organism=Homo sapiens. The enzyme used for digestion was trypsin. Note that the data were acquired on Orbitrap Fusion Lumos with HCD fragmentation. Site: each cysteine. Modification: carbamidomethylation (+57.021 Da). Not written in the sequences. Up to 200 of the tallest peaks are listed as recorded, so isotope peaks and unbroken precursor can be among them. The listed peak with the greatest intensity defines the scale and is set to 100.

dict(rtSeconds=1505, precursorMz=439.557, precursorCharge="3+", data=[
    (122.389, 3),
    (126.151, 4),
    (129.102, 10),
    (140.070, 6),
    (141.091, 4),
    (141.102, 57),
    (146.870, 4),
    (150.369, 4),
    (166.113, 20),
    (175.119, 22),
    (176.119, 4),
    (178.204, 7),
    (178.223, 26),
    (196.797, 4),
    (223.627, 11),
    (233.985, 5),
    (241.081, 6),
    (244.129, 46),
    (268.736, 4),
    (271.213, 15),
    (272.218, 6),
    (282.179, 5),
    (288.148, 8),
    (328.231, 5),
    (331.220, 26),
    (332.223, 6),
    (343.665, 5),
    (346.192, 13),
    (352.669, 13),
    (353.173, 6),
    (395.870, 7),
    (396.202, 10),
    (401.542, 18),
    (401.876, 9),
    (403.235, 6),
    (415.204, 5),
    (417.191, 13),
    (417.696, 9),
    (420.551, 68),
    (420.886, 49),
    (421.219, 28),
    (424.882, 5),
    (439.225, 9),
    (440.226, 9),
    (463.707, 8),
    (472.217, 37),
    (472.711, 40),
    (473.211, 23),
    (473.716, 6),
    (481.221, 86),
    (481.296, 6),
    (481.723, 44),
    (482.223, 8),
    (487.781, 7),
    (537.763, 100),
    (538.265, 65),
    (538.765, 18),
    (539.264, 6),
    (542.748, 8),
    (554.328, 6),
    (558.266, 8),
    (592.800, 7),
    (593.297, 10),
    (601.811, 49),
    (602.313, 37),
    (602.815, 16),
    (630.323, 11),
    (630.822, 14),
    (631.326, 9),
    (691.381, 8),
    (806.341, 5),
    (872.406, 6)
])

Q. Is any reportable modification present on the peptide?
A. Yes, namely a diglycine remnant of ubiquitin on K1.

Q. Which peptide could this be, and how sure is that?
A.
1. K(gg)LQEEEDRR: secure

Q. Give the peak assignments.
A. 166.113 is y2^2 | 175.119 is y1 | 223.627 is y3^2 | 288.148 is y4^2 | 328.231 is a2 | 331.220 is y2 | 332.223 is y2 iso1 | 343.665 is y5-H2O^2 | 352.669 is y5^2 | 353.173 is y5^2 iso1 | 417.191 is y6^2 | 417.696 is y6^2 iso1 | 472.217 is y7-H2O^2 | 472.711 is y7-NH3^2 | 473.211 is y7-NH3^2 iso1 | 473.716 is y7-NH3^2 iso2 | 481.221 is y7^2 | 481.723 is y7^2 iso1 | 482.223 is y7^2 iso2 | 537.763 is y8^2 | 538.265 is y8^2 iso1 | 538.765 is y8^2 iso2 | 539.264 is y8^2 iso3 | 558.266 is y4-NH3

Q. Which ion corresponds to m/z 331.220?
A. The signal at m/z 331.220 is annotated y2: the last 2 residues (RR), charge 1+.

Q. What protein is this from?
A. Ubiquitin carboxyl-terminal hydrolase MINDY-2 (MINDY2, Q8NBR6), residues 548 to 556.